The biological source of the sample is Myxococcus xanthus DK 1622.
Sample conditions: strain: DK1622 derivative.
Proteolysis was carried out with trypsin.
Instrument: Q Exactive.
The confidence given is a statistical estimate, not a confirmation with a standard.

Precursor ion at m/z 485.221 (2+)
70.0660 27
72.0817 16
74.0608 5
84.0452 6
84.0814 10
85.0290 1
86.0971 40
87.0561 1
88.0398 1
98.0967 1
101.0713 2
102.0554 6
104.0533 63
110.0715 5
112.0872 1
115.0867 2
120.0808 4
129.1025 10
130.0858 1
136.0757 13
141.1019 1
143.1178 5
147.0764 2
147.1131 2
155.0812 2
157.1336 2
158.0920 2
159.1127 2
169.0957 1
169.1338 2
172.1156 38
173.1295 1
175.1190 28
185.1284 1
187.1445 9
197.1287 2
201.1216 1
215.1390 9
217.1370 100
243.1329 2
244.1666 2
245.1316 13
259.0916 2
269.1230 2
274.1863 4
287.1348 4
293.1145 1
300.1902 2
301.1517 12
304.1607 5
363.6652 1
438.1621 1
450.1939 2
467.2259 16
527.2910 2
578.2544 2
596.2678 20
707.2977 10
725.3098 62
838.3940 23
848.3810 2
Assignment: MLEEYER
Conf.: 0.99
Alternatives: -
Molecular formula: C41H64N10O15S
Intensity explained: 70%
Cleavages seen: 6 of 6
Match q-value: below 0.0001
Protein: Tetratricopeptide repeat protein (MXAN_4870, Q1D2U5)
Species: Myxococcus xanthus
Measured neutral mass: 968.427 Da
Annotated peaks: 175.12 y1, 304.16 y2, 467.23 y3, 596.27 y4, 725.31 y5, 838.39 y6, 245.13 b2, 158.09 y1-NH3, 287.13 y2-NH3, 450.19 y3-NH3, 578.25 y4-H2O, 707.30 y5-H2O, 217.14 a2, 215.14 int. LE-CO, 243.13 int. LE, 259.09 int. EE, 293.11 int. EY, 84.05 imm(E-H2O), 86.10 imm(L/I), 102.06 imm(E), 104.05 imm(M), 112.09 imm(R-NH3), 136.08 imm(Y)